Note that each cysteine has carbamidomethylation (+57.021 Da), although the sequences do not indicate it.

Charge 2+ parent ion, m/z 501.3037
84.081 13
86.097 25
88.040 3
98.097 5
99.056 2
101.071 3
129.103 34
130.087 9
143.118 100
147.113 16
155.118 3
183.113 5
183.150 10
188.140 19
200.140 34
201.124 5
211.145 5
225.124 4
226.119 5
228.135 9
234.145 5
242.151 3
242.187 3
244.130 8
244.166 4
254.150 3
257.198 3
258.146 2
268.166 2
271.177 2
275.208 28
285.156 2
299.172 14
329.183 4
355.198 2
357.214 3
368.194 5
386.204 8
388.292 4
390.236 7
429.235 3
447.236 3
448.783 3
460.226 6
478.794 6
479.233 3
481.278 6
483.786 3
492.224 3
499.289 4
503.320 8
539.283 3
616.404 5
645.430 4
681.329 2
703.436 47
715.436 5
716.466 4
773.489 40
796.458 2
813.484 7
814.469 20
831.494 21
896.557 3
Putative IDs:
#1 (+42.01)-QKSLN(+0.98)KIK - 0.99
Chemical formula: C44H80N12O14; Calculated mass: 1000.5917 Da; Mass error: +1.1 ppm; Bonds covered: 5 of 7; Neutral mass: 1000.593 Da; Order taken from the database: Q1-K2, K6-I7
Assigned peaks:
84.081 13 Imm-K-NH3
86.097 25 Imm-L/I
88.040 3 unassigned
98.097 5 unassigned
99.056 2 unassigned
101.071 3 Imm-Q
129.103 34 y1-H2O
130.087 9 y1-NH3
143.118 100 unassigned
147.113 16 y1
155.118 3 unassigned
183.113 5 unassigned
183.150 10 unassigned
188.140 19 unassigned
200.140 34 unassigned
201.124 5 unassigned
211.145 5 unassigned
225.124 4 unassigned
226.119 5 unassigned
228.135 9 unassigned
234.145 5 unassigned
242.151 3 unassigned
242.187 3 y2-H2O
244.130 8 unassigned
244.166 4 unassigned
254.150 3 unassigned
257.198 3 unassigned
258.146 2 unassigned
268.166 2 unassigned
271.177 2 a2
275.208 28 unassigned
285.156 2 unassigned
299.172 14 b2
329.183 4 unassigned
355.198 2 unassigned
357.214 3 internal-LN(+0.98)K
368.194 5 b3-H2O
386.204 8 b3
388.292 4 y3
390.236 7 unassigned
429.235 3 unassigned
447.236 3 unassigned
448.783 3 unassigned
460.226 6 unassigned
478.794 6 unassigned
479.233 3 unassigned
481.278 6 b4-H2O
483.786 3 unassigned
492.224 3 unassigned
499.289 4 b4
503.320 8 y4
539.283 3 unassigned
616.404 5 y5
645.430 4 unassigned
681.329 2 unassigned
703.436 47 y6
715.436 5 unassigned
716.466 4 unassigned
773.489 40 unassigned
796.458 2 unassigned
813.484 7 unassigned
814.469 20 unassigned
831.494 21 unassigned
896.557 3 unassigned

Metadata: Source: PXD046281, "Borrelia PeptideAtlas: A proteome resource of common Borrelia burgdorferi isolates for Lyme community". The sample was taken from Borreliella burgdorferi. Recorded for this sample: run type: fraction series; strain: B31-5A4; extract: total proteome, high pH reversed-phase fractionation; fraction: fraction 4.